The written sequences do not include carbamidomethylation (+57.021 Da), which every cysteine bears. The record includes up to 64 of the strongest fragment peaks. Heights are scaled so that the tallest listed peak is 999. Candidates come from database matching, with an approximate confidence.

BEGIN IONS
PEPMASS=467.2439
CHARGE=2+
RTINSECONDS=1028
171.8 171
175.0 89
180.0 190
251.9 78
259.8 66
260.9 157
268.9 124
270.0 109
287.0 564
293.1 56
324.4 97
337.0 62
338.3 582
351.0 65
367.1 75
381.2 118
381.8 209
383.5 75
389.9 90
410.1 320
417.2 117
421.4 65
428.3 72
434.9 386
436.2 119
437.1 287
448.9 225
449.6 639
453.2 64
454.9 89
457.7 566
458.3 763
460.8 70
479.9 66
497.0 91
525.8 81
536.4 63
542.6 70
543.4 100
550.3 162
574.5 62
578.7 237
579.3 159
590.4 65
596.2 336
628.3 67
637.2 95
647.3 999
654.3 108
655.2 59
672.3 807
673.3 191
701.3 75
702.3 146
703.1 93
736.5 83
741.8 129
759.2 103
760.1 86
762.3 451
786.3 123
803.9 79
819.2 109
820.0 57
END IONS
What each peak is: 175.0 [y1 +R], 437.1 [y3 +VY], 550.3 [y4 +I], 647.3 [y5 +P], 762.3 [y6 +D], 381.8 [y6(2+)], 171.8 [b2 +GN], 287.0 [b3 +D], 596.2 [b6 +PIV], 759.2 [b7 +Y], 268.9 [b3-H2O], 367.1 [b4-NH3], 458.3 [precursor-H2O(2+)]
ID: GNDPIVYR
Match probability: 99%
PTMs: none; Precursor neutral mass: 932.473 Da

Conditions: Sample: Akkermansia muciniphila ATCC BAA-835. Sample details: strain: Muc T (ATCC BAA-835); material: cells; genotype: wild type; medium: basal medium with 0.5% purified mucin; time: 15 h. Proteolytic enzyme: trypsin. Instrument = LTQ Orbitrap; fragmentation = CID. MS2 resolution: low (0.5 m/z tolerance).